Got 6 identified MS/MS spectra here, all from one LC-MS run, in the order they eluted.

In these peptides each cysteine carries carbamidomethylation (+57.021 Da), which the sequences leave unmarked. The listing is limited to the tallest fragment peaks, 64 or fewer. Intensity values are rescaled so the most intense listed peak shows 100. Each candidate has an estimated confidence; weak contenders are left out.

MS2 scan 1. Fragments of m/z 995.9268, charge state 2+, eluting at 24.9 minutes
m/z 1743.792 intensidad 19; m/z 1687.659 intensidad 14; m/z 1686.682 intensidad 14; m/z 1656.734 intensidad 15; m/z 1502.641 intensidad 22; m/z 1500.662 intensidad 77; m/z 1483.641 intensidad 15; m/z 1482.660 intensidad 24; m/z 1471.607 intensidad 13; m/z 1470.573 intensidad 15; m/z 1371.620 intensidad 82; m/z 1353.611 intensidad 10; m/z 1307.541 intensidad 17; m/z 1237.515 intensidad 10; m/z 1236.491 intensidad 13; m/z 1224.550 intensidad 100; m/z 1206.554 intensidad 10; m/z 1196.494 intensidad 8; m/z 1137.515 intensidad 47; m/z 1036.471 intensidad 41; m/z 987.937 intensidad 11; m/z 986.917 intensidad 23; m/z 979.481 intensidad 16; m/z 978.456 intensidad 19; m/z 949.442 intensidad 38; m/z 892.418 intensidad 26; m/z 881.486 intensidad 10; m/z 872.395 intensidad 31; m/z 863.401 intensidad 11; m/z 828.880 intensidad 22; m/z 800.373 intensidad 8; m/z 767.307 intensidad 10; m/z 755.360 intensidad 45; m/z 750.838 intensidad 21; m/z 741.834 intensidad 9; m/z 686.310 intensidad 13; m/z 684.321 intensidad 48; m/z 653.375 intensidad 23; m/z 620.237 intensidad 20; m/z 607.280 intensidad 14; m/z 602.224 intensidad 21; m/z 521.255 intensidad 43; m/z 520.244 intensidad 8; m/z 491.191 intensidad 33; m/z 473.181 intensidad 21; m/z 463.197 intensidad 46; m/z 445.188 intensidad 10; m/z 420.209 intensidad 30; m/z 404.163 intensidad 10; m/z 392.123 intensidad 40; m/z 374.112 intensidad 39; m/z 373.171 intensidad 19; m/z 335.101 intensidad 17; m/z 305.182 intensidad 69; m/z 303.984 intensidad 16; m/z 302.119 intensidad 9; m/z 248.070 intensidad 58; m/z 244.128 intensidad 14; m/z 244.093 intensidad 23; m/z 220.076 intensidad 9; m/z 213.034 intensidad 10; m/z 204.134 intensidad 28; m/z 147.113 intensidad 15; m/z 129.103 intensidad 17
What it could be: {"SCSGVEFSTSGHAYTDTGK": 0.99}
Fragment annotation:
- 129.103: y1-H2O
- 147.113: y1
- 204.134: y2
- 220.076: a2
- 244.128: internal SGV
- 248.070: b2
- 305.182: y3
- 335.101: b3
- 373.171: internal SGVE
- 374.112: b4-H2O
- 392.123: b4
- 404.163: internal CSGV
- 420.209: y4
- 463.197: a5
- 473.181: b5-H2O
- 491.191: b5
- 521.255: y5
- 602.224: b6-H2O
- 620.237: b6
- 684.321: y6
- 686.310: y13²⁺
- 741.834: y14-H2O²⁺
- 750.838: y14²⁺
- 755.360: y7
- 767.307: b7
- 800.373: y15²⁺
- 828.880: y16²⁺
- 863.401: y17-H2O²⁺
- 872.395: y17²⁺
- 892.418: y8
- 949.442: y9
- 986.917: precursor-H2O²⁺
- 1036.471: y10
- 1137.515: y11
- 1206.554: y12-H2O
- 1224.550: y12
- 1236.491: b12
- 1307.541: b13
- 1353.611: y13-H2O
- 1371.620: y13
- 1470.573: b14
- 1482.660: y14-H2O
- 1483.641: y14-NH3
- 1500.662: y14
- 1656.734: y16
- 1686.682: b16
- 1743.792: y17

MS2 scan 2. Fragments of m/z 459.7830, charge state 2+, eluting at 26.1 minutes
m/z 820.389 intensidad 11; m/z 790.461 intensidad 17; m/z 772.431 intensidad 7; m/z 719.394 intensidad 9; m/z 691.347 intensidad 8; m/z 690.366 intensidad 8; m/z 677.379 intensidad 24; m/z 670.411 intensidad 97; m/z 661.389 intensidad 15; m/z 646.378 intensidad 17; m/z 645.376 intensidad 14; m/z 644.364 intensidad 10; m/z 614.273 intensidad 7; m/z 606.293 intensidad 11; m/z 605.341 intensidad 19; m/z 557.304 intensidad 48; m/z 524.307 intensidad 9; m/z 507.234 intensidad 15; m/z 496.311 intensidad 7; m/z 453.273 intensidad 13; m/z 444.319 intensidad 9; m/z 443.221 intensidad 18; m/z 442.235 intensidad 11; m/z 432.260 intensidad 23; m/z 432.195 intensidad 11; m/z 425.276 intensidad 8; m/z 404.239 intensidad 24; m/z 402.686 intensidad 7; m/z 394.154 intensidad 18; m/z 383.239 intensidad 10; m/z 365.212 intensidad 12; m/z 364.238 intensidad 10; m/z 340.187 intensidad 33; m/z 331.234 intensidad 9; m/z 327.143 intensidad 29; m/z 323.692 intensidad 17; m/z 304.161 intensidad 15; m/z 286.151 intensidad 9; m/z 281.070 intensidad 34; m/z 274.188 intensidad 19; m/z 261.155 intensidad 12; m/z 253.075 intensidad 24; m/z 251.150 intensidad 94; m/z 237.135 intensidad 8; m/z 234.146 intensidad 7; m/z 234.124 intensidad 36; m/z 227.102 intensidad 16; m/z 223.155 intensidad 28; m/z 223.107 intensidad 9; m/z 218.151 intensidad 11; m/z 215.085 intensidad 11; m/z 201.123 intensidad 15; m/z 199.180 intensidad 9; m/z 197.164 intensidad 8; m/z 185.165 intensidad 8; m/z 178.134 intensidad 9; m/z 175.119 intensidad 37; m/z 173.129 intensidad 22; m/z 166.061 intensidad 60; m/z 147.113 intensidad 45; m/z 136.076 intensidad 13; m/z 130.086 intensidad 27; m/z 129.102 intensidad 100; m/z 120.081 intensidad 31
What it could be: {"KLFFHVK": 0.85}
Fragment annotation:
- 120.081: immonium F
- 129.102: y1-H2O
- 130.086: y1-NH3
- 147.113: y1
- 383.239: y3
- 677.379: y5
- 790.461: y6

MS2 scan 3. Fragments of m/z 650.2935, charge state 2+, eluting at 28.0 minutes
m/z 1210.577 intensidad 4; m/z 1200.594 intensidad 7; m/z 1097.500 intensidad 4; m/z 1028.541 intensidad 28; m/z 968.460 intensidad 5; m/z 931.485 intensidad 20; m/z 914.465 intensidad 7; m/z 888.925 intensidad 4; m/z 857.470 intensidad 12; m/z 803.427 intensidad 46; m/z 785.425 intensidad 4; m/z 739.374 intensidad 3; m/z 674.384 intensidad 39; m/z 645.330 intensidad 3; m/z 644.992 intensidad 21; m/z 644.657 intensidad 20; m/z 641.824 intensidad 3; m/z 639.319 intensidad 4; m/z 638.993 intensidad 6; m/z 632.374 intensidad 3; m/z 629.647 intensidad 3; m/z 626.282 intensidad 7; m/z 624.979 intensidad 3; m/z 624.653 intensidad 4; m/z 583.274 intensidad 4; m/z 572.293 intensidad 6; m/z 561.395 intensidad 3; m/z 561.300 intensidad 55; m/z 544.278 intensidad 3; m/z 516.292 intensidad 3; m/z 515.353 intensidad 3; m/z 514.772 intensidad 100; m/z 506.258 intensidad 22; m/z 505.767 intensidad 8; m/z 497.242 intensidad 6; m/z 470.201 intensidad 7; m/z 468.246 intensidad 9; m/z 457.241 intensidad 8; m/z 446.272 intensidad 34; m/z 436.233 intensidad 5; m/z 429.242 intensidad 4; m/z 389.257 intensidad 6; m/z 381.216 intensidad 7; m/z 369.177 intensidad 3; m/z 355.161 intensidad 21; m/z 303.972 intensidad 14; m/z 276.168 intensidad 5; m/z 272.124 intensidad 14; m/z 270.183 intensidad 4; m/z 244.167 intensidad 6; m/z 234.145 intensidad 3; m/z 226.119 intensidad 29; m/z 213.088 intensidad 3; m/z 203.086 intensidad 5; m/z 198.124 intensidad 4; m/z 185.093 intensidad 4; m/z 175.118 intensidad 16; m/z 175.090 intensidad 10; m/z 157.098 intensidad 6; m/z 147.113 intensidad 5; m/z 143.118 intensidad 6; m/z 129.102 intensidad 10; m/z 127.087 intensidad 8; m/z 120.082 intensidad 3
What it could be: {"AMEGEVNVCYK": 0.90}
Fragment annotation:
- 129.102: y1-H2O
- 147.113: y1
- 175.090: a2
- 203.086: b2
- 968.460: y8
- 1097.500: y9

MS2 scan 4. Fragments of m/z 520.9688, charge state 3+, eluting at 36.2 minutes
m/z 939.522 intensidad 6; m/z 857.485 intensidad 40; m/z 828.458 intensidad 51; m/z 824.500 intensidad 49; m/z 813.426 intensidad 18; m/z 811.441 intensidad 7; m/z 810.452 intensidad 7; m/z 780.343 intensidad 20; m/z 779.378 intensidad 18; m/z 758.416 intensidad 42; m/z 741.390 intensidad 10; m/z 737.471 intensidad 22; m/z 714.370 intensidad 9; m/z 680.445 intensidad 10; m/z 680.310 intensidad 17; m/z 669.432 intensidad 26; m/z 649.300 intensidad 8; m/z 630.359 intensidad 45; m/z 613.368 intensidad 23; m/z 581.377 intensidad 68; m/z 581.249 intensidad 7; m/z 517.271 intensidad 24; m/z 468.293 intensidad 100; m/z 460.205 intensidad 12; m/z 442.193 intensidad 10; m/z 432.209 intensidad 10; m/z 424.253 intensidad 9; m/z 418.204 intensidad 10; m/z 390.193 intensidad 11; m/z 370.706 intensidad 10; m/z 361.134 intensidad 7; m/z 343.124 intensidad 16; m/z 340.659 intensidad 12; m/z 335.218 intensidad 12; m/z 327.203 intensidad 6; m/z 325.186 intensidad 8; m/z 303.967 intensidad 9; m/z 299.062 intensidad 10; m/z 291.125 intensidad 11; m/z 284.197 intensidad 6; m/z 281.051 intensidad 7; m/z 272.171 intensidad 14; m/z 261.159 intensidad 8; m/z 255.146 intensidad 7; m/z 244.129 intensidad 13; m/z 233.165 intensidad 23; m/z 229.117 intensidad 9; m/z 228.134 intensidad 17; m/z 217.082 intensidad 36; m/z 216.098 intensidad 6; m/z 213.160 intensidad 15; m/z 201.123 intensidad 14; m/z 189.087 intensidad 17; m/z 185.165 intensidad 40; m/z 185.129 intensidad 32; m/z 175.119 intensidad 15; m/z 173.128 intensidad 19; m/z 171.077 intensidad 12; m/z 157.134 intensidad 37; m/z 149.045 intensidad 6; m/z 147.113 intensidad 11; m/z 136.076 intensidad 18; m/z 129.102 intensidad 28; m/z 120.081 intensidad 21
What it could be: {"HRDGDVVLPAGVVVK": 0.90}
Fragment annotation:
- 129.102: y1-H2O
- 147.113: y1
- 173.128: y3²⁺
- 291.125: b5²⁺
- 335.218: y7²⁺
- 340.659: b6²⁺
- 390.193: b7²⁺
- 669.432: y7
- 680.310: b6
- 779.378: b7

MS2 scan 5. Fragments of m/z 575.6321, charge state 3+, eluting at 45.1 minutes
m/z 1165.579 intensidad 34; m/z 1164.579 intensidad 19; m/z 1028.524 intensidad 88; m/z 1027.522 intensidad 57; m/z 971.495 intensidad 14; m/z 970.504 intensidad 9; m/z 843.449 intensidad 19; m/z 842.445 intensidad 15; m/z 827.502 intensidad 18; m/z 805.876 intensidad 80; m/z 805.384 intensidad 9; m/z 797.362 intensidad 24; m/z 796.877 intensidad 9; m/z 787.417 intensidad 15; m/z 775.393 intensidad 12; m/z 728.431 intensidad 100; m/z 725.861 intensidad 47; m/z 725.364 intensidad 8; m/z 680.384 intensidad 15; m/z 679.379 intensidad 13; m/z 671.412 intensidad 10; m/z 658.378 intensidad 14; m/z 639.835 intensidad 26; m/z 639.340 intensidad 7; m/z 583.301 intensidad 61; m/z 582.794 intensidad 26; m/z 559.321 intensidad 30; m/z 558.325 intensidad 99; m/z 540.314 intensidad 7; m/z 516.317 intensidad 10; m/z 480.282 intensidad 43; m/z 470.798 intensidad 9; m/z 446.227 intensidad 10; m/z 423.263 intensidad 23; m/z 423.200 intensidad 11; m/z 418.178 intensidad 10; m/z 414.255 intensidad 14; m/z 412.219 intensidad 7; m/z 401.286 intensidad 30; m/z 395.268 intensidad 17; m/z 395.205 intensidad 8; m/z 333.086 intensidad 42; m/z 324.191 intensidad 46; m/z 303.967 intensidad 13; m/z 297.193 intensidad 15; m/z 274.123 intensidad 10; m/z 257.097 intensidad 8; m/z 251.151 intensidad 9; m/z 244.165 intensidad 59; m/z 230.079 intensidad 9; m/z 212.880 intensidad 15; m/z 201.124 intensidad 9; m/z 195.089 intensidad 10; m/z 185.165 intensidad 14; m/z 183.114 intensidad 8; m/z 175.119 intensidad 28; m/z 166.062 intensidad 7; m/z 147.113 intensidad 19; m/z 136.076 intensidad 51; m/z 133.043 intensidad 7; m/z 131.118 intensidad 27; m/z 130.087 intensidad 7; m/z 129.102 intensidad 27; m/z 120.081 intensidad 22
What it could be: {"FKEVAEAYEVLSDPK": 0.90}
Fragment annotation:
- 120.081: immonium F
- 129.102: y1-H2O
- 130.087: y1-NH3
- 136.076: immonium Y
- 147.113: y1
- 244.165: y2
- 446.227: y4
- 658.378: y6
- 725.364: y13²⁺
- 775.393: b7
- 787.417: y7
Likely interfering peptide: ICGDIHGQYYDLLR (3+), giving y1 175.119, b2 274.123, y3 401.286, y4 516.317, y5 679.379, y6 842.445, y7 970.504, y8 1027.522, y9 1164.579

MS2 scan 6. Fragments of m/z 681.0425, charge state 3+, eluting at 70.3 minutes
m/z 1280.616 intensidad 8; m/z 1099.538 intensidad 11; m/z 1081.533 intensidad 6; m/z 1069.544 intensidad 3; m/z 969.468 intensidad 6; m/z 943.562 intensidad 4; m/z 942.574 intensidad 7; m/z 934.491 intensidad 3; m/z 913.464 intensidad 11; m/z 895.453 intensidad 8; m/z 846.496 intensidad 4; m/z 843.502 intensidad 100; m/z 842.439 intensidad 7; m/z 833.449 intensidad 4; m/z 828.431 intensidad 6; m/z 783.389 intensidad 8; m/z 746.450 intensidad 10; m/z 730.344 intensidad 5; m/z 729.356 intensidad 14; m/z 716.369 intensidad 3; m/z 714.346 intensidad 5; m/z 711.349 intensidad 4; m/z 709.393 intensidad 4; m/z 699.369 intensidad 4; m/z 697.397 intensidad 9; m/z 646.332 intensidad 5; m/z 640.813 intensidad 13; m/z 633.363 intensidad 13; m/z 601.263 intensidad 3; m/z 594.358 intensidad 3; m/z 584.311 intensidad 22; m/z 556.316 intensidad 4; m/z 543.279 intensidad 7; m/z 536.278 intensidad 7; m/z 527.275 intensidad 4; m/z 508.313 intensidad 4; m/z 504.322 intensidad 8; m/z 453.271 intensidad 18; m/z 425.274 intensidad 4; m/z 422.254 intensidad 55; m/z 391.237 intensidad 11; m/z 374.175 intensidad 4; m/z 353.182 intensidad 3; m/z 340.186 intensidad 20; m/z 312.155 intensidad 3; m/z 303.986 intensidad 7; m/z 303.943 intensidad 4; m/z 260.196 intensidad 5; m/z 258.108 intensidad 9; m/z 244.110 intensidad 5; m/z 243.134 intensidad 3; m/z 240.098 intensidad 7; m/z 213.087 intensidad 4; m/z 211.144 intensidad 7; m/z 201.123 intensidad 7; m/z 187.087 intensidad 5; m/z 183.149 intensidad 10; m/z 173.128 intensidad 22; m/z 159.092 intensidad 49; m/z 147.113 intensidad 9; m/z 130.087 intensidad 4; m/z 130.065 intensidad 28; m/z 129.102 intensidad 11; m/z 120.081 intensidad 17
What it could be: {"EQIKLDEGWVPLEIMIK": 0.99}
Fragment annotation:
- 129.102: y1-H2O
- 130.087: y1-NH3
- 147.113: y1
- 159.092: immonium W
- 183.149: internal PL-CO
- 211.144: internal PL
- 240.098: b2-H2O
- 243.134: internal LE
- 244.110: internal GW
- 258.108: b2
- 260.196: y2
- 340.186: internal PLE
- 353.182: b3-H2O
- 374.175: internal EIM
- 391.237: y3
- 422.254: y7²⁺
- 453.271: internal PLEI
- 504.322: y4
- 556.316: y9-NH3²⁺
- 584.311: internal PLEIM
- 594.358: b5-H2O
- 633.363: y5
- 697.397: internal PLEIMI
- 709.393: b6-H2O
- 746.450: y6
- 843.502: y7
- 895.453: b8-H2O
- 913.464: b8
- 942.574: y8
- 1081.533: b9-H2O
- 1099.538: b9

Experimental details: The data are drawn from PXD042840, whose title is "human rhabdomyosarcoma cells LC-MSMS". Sampled organism(s): Homo sapiens. Conditions of this sample: strain: RD cell line; EV-A71 strain H; material: cells; medium: DMEM with 2% FBS; treatment: EV-A71 infection + vehicle (PBS); dose: MOI 0.01; time: 24 h. The sample was digested using trypsin. The spectra come from Q Exactive HF, and fragmentation was by HCD.